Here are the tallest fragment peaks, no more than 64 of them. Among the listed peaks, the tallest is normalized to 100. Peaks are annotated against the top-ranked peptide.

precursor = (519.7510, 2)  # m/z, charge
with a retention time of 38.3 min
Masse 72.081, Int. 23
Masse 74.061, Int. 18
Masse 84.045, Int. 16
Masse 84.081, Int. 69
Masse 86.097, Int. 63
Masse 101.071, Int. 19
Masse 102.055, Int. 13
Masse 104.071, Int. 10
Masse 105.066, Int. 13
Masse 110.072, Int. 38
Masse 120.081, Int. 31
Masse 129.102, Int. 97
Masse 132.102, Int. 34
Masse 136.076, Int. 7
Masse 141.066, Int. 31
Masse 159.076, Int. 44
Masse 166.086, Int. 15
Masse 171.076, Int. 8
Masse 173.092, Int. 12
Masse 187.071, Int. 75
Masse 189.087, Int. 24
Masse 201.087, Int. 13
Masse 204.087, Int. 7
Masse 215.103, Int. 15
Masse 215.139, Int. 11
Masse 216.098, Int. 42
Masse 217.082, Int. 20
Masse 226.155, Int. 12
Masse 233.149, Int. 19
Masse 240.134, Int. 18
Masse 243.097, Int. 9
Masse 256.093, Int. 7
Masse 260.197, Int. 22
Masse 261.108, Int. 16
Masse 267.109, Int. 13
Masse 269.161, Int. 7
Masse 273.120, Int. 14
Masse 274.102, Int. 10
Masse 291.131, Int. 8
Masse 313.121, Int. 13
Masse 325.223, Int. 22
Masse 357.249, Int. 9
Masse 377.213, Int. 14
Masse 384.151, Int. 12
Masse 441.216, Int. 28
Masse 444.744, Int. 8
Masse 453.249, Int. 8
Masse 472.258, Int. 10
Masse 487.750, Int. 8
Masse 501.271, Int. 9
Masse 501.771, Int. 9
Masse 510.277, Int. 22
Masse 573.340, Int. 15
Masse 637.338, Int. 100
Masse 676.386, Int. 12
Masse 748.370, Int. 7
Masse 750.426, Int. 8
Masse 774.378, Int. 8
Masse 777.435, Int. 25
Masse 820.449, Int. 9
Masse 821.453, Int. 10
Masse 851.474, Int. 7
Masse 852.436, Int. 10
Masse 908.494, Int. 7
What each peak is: 72.081 -> imm V; 84.045 -> imm E-H2O; 84.081 -> imm K-NH3; 101.071 -> imm Q; 102.055 -> imm E; 120.081 -> imm F; 159.076 -> a2; 166.086 -> y1; 187.071 -> b2; 256.093 -> b3-H2O; 274.102 -> b3; 313.121 -> y2; 325.223 -> int PVK; 384.151 -> b4-H2O; 441.216 -> y3; 472.258 -> int PVKM(ox); 487.750 -> p-CH4SO^2; 573.340 -> y5-CH4SO; 637.338 -> y5; 748.370 -> y6-NH3; 852.436 -> y7
Proposed peptides:
1. GESQPVKM(ox)F (firm, 99%)
Modifications: oxidation on M8 | Monoisotopic mass: 1037.4852 Da | Cleavages seen: 6 of 8 | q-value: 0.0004 | Source protein: Clathrin heavy chain 1 (CLTC, Q00610) | Protein's organism: Homo sapiens | Precursor neutral mass: 1037.487 Da | Stretches of unproven order: G1-E2, P5-V6

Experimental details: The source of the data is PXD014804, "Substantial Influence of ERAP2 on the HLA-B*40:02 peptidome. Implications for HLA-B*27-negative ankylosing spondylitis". Taxonomy: Homo sapiens. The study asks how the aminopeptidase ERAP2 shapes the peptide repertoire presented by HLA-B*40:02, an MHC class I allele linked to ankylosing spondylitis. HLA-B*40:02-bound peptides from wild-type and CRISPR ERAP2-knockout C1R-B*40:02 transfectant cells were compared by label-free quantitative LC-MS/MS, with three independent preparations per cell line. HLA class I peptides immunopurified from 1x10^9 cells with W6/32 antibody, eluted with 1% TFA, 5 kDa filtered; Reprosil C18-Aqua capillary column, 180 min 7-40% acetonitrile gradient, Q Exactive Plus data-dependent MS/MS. The sample: strain: HMy2.C1R transfected with HLA-B*40:02; material: B lymphoblastoid cells; extract: HLA class I-bound peptides (W6/32 immunoaffinity, acid elution). The peptides went into the measurement without being digested by a protease. Fragmentation was carried out by HCD.